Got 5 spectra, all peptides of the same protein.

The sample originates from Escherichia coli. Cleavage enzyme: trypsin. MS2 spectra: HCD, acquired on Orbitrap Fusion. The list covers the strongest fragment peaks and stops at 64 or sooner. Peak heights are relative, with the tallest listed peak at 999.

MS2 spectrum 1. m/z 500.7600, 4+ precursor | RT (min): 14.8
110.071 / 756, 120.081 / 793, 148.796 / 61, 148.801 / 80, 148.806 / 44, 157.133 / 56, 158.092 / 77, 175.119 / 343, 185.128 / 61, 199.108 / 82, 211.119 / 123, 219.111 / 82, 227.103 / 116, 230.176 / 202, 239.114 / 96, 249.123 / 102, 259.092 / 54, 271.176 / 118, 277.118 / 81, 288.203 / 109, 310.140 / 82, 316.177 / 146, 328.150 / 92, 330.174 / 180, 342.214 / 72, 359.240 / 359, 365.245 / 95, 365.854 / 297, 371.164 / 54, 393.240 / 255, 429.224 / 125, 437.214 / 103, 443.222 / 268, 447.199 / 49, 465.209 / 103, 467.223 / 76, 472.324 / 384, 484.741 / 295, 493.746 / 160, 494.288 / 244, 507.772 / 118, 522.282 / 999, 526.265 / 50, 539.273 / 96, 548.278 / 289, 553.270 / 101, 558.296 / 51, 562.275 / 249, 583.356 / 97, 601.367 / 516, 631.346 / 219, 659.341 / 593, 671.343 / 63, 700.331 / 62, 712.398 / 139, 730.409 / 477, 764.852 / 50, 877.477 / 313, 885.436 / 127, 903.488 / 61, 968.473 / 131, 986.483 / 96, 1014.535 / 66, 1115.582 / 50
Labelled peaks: 175.119 -> y1, 288.203 -> y2, 359.240 -> y3, 472.324 -> y4, 601.367 -> y5, 730.409 -> y6, 877.477 -> y7, 1014.535 -> y8, 507.772 -> y8^2+, 1115.582 -> y9, 558.296 -> y9^2+, 671.343 -> y11^2+, 393.240 -> b1, 522.282 -> b2, 659.341 -> b3, 330.174 -> b3^2+, 885.436 -> b5, 443.222 -> b5^2+, 986.483 -> b6, 493.746 -> b6^2+, 562.275 -> b7^2+, 700.331 -> b9^2+, 467.223 -> b9^3+, 764.852 -> b10^2+, 158.092 -> y1-NH3, 271.176 -> y2-NH3, 342.214 -> y3-NH3, 583.356 -> y5-H2O, 712.398 -> y6-H2O, 968.473 -> b6-H2O, 484.741 -> b6-H2O^2+, 553.270 -> b7-H2O^2+, 365.245 -> a1, 494.288 -> a2, 631.346 -> a3, 157.133 -> internal LA-CO, 185.128 -> internal LA, 199.108 -> internal PE-CO, 211.119 -> internal TH-CO, 227.103 -> internal PE, 239.114 -> internal TH, 249.123 -> internal FE-CO, 259.092 -> internal EE, 277.118 -> internal FE, 310.140 -> internal PET-H2O, 328.150 -> internal PET, 465.209 -> internal HPET, 110.071 -> Imm-H, 120.081 -> Imm-F
Candidate peptides: {"(tmt)-YEHPETHFEELALR": "99%"}

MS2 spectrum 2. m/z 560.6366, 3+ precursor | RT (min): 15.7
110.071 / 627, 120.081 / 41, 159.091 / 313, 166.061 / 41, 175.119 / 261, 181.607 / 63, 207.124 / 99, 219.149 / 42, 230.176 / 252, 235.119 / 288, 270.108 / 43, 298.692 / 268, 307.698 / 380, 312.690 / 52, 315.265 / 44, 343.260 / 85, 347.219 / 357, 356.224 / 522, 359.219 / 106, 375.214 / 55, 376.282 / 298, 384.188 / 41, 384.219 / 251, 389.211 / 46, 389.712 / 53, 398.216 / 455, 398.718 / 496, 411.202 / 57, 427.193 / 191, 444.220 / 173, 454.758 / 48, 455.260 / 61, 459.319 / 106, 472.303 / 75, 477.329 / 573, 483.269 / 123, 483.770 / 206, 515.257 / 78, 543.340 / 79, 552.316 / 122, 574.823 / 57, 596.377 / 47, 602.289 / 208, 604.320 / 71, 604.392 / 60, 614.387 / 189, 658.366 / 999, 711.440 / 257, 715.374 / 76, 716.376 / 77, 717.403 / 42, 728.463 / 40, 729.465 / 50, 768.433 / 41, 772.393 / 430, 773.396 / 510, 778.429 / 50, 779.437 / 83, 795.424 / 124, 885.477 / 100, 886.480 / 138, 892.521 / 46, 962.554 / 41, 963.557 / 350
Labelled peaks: 175.119 -> y1, 444.220 -> y4, 515.257 -> y5, 602.289 -> y6, 715.374 -> y7, 772.393 -> y8, 885.477 -> y9, 359.219 -> b1, 472.303 -> b2, 543.340 -> b3, 658.366 -> b4, 795.424 -> b5, 398.216 -> b5^2+, 454.758 -> b6^2+, 483.269 -> b7^2+, 427.193 -> y4-NH3, 389.211 -> b5-H2O^2+, 270.108 -> internal PGD, 110.071 -> Imm-H
Candidate peptides: {"(tmt)-EIADHLGLSAPGDR": "99%"}

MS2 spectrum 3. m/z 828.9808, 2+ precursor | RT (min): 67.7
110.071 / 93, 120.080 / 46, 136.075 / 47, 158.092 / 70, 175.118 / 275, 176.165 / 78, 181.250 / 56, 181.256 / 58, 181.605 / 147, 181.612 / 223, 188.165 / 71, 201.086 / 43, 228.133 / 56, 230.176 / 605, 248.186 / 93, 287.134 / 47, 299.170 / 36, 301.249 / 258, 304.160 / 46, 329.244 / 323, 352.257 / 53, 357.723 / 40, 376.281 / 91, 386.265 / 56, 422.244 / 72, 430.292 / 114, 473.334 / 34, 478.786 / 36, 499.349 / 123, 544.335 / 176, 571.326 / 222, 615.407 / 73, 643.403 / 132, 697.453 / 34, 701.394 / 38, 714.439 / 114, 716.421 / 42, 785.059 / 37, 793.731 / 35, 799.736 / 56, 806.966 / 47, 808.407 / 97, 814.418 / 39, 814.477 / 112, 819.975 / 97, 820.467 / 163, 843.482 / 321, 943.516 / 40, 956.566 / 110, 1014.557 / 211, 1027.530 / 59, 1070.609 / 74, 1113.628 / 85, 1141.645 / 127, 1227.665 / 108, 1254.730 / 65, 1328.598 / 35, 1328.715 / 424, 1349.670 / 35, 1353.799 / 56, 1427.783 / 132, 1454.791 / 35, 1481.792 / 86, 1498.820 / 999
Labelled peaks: 175.118 -> y1, 304.160 -> y2, 701.394 -> y6, 814.477 -> y7, 943.516 -> y8, 1014.557 -> y9, 1113.628 -> y10, 1227.665 -> y11, 1328.715 -> y12, 329.244 -> b1, 430.292 -> b2, 544.335 -> b3, 643.403 -> b4, 714.439 -> b5, 843.482 -> b6, 956.566 -> b7, 1070.609 -> b8, 1141.645 -> b9, 1254.730 -> b10, 1353.799 -> b11, 158.092 -> y1-NH3, 287.134 -> y2-NH3, 301.249 -> a1, 615.407 -> a4, 819.975 -> parent-H2O^2+, 820.467 -> parent-NH3^2+, 201.086 -> internal AE, 228.133 -> internal LN, 299.170 -> internal LNA
Candidate peptides: {"(tmt)-VTNVAELNALVER": "99%"}

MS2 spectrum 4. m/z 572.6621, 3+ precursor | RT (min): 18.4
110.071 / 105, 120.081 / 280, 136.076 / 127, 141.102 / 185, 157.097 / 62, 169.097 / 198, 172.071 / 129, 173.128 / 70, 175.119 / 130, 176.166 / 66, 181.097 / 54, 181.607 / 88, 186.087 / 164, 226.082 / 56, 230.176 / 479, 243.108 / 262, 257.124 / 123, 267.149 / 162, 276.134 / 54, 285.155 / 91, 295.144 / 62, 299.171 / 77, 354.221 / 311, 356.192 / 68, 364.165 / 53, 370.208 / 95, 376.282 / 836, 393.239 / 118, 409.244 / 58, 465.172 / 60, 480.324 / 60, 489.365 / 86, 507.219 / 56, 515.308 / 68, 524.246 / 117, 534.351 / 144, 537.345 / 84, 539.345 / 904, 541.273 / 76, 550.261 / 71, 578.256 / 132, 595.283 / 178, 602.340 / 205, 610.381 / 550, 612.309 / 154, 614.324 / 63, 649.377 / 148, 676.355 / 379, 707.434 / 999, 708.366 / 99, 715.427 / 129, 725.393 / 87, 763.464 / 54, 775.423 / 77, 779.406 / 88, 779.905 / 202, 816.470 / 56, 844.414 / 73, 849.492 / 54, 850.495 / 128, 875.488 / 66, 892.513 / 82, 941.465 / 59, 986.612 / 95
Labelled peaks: 376.282 -> y1, 539.345 -> y2, 610.381 -> y3, 707.434 -> y4, 354.221 -> y4^2+, 892.513 -> y6, 172.071 -> b2, 243.108 -> b3, 356.192 -> b4, 541.273 -> b6, 612.309 -> b7, 725.393 -> b8, 875.488 -> y6-NH3, 226.082 -> b3-NH3, 524.246 -> b6-NH3, 595.283 -> b7-NH3, 708.366 -> b8-NH3, 141.102 -> internal PA-CO, 157.097 -> internal VG, 169.097 -> internal PA, 186.087 -> internal NA, 257.124 -> internal NAA, 285.155 -> internal VGQ, 299.171 -> internal ALN, 370.208 -> internal ALNA, 136.076 -> Imm-Y
Candidate peptides: {"NGALNAAIVGQPAYK(tmt)": "99%"}

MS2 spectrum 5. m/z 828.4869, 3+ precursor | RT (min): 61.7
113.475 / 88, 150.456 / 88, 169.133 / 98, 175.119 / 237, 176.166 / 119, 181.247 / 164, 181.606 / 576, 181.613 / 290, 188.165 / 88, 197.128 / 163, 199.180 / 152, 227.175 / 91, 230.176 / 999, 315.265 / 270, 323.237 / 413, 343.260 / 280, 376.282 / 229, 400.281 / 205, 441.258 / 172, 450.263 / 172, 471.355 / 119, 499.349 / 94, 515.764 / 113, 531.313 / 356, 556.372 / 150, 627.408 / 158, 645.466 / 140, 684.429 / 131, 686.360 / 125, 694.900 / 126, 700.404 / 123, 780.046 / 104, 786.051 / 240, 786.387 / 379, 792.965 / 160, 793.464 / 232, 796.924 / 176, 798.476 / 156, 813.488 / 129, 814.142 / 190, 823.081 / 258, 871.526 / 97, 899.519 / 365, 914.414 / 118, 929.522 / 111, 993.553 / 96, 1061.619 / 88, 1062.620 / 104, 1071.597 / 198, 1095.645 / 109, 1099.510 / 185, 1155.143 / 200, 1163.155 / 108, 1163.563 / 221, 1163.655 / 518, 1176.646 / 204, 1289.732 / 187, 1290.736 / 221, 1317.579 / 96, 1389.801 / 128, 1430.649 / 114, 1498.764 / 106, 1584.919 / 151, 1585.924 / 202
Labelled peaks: 175.119 -> y1, 645.466 -> y3, 323.237 -> y3^2+, 1061.619 -> y7, 531.313 -> y7^2+, 1176.646 -> y8, 1289.732 -> y9, 694.900 -> y10^2+, 1584.919 -> y12, 792.965 -> y12^2+, 343.260 -> b1, 400.281 -> b2, 499.349 -> b3, 556.372 -> b4, 627.408 -> b5, 684.429 -> b6, 798.476 -> b7, 899.519 -> b8, 1095.645 -> b10, 315.265 -> a1, 471.355 -> a3, 871.526 -> a8, 793.464 -> y12^2+ isotope, 1062.620 -> y7 isotope, 1290.736 -> y9 isotope, 1585.924 -> y12 isotope
Candidate peptides: {"(tmt)-IGVGAGNTPVVIDETADIK(tmt)R": "99%"}

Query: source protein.
Bifunctional aldehyde-alcohol dehydrogenase AdhE (adhE, P0A9Q8).

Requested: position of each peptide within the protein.
VTNVAELNALVER (3-15), IGVGAGNTPVVIDETADIKR (210-229), NGALNAAIVGQPAYK (289-303), YEHPETHFEELALR (559-572), EIADHLGLSAPGDR (777-790).

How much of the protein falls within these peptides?
Residue count: 76 covered of 891 total (9%).